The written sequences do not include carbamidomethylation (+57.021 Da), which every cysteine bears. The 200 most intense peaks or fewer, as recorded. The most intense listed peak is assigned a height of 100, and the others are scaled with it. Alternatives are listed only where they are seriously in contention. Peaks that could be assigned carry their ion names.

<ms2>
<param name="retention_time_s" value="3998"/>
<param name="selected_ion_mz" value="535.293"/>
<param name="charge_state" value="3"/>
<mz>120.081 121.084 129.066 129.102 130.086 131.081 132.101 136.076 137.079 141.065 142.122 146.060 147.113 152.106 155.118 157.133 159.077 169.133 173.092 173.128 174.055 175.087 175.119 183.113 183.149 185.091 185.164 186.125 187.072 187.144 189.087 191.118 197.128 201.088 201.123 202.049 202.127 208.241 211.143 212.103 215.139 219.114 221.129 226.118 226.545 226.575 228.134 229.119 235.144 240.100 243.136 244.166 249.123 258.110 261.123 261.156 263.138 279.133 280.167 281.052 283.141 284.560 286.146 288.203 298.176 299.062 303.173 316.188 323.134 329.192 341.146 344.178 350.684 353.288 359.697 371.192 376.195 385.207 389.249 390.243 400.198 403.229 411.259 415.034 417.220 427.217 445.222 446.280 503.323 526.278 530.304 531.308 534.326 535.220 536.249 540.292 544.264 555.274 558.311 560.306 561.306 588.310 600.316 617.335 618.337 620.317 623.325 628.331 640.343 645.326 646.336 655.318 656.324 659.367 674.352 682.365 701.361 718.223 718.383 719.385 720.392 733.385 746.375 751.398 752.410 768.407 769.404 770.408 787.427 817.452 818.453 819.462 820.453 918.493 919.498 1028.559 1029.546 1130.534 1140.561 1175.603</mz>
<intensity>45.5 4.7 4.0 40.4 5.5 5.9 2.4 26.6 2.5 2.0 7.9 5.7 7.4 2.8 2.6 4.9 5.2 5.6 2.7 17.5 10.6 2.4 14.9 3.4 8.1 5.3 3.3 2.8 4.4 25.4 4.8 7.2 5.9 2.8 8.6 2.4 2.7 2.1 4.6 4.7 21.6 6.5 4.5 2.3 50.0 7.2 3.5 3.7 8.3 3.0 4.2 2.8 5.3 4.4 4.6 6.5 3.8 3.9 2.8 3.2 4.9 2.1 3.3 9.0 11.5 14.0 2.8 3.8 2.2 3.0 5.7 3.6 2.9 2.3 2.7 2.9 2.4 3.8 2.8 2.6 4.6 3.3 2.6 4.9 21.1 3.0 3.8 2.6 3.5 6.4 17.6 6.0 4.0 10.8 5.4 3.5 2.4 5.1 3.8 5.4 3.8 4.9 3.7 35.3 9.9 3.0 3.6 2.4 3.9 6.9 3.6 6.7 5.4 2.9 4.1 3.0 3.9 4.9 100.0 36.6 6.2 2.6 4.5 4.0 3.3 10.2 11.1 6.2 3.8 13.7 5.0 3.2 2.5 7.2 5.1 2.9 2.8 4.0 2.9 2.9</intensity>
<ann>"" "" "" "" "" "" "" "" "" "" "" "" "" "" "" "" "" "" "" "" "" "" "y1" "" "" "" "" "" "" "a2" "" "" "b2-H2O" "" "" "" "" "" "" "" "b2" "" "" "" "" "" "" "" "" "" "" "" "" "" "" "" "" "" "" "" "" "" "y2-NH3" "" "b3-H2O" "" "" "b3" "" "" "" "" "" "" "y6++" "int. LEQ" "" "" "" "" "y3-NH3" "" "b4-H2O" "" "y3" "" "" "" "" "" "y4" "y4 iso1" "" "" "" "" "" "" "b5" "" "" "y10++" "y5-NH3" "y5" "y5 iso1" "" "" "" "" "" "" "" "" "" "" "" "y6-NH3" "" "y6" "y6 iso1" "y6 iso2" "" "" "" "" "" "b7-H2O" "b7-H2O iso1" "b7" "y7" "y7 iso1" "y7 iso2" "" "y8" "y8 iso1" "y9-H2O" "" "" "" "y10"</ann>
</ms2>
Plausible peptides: {"LTTLEQTVTSLNQR": "high"}
Mods: none
Chemical formula: C67H118N20O25
Protein's organism: Fervidobacterium pennivorans
Precursor neutral mass: 1602.857 Da
Order not shown by the fragments: L1-T2, N12-Q13

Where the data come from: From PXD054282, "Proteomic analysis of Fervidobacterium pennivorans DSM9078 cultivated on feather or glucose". Biological source: Fervidobacterium pennivorans DSM 9078. Recorded for this sample: strain: DSM 9078; genome: CP003260. Cleaved with trypsin. Which instrument? Orbitrap Exploris 480.